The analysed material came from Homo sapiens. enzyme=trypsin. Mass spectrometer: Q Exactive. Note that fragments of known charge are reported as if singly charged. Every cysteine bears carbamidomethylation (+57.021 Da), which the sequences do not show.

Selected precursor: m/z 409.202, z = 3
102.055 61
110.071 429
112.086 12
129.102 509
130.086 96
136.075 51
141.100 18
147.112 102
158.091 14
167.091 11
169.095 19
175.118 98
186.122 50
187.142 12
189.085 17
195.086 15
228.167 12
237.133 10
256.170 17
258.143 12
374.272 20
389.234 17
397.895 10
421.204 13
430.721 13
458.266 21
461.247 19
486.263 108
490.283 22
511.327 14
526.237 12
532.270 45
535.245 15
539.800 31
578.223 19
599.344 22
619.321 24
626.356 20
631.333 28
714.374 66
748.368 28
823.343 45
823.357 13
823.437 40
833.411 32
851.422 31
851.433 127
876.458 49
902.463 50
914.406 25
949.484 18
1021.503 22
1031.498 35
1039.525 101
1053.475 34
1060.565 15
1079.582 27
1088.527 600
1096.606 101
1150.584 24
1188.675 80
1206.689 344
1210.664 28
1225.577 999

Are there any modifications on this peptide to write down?
The answer is no.

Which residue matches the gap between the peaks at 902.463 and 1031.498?
The residue mass of glutamate (E) is 129.043, which matches the gap of 129.035.

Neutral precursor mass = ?
(m/z − 1.00728) × 3 = 1224.584 Da.

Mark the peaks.
175.118 [y1]; 532.270 [y4]; 631.333 [y5]; 902.463 [y7]; 1031.498 [y8]; 1088.527 [y9]; 195.086 [b2]; 823.357 [b7]; 526.237 [b9²⁺]; 158.091 [y1-NH3]; 578.223 [b5-NH3]; 167.091 [a2]; 1225.577 [precursor]; 102.055 [immonium E]; 110.071 [immonium H]; 112.086 [immonium R-NH3]

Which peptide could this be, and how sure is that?
HGERDVEVER (99%)

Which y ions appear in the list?
y1, y4, y5, y7, y8 and y9.